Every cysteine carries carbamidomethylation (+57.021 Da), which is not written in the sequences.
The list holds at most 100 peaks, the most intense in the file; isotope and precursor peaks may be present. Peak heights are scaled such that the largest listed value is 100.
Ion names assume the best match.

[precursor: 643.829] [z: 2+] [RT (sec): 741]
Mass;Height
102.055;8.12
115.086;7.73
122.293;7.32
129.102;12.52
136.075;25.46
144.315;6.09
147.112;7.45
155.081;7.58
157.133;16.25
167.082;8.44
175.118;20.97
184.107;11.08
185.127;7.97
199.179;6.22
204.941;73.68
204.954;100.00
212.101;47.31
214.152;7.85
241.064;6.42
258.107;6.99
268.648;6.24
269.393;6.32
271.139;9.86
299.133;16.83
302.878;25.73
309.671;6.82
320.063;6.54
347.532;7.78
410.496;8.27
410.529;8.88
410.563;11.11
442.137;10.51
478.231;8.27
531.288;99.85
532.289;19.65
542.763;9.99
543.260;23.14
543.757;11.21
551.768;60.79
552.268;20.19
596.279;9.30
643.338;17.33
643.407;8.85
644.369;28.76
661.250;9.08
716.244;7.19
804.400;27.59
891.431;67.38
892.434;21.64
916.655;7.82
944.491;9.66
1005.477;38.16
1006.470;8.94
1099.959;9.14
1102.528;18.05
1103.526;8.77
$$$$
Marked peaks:
m/z 531.29: y5
m/z 891.43: y8
m/z 551.77: y10^2+
m/z 212.10: internal PN
m/z 1005.48: y9
m/z 804.40: y7
m/z 892.43: y8 isotope
m/z 175.12: y1
m/z 552.27: y10^2+ isotope
m/z 532.29: y5 isotope
m/z 1102.53: y10
m/z 299.13: internal PNS
m/z 157.13: a2
m/z 184.11: internal PN-28
m/z 542.76: y10-18^2+
m/z 1103.53: y10 isotope
m/z 185.13: b2
Top hit: LAPNSCLPATSR
Confidence in the match: 0.99
Modified residues: only the fixed ones
Monoisotopic mass: 1285.6449 Da
Share of listed intensity explained: 48%
Bond coverage: 6 of 11
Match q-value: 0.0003
Protein: F-box only protein 40 (Fbxo40, P62932)
Measured neutral mass: 1285.643 Da

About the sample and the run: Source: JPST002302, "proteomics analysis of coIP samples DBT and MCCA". Taxon: Mus musculus. Experimental condition: genotype: wild type; treatment: IgG control pull-down. Digest: trypsin. Precursors were fragmented using HCD; instrument: Q Exactive.